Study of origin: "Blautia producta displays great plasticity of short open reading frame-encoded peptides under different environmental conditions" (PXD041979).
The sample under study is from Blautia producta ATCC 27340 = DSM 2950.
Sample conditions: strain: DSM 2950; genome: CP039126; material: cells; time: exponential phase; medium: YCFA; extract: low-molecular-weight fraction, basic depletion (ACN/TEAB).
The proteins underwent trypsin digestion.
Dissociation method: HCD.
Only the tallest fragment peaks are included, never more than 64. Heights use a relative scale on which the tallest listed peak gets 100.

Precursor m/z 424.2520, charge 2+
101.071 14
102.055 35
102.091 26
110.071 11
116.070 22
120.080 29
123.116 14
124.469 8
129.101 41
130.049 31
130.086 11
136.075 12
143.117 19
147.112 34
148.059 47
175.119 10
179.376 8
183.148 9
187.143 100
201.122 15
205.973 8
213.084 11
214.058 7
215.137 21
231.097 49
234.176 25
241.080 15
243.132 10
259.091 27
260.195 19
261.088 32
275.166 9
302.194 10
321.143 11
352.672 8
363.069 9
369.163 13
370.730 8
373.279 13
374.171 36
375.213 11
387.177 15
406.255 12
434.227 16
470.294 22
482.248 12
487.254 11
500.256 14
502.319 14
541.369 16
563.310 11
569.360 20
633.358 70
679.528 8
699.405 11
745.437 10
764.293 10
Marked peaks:
- 102.055: immonium E
- 129.101: y1-H2O
- 130.086: y1-NH3
- 147.112: y1
- 187.143: a2
- 215.137: b2
- 260.195: y2
- 373.279: y3
- 374.171: int LME
- 487.254: int LMEL
- 502.319: y4
- 633.358: y5
Assignment: TLMELLK [99%]
Modified residues: none
Elemental formula: C38H70N8O11S
Error: +1.1 ppm
Explained intensity: 36%
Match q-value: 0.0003
Measured neutral mass: 846.489 Da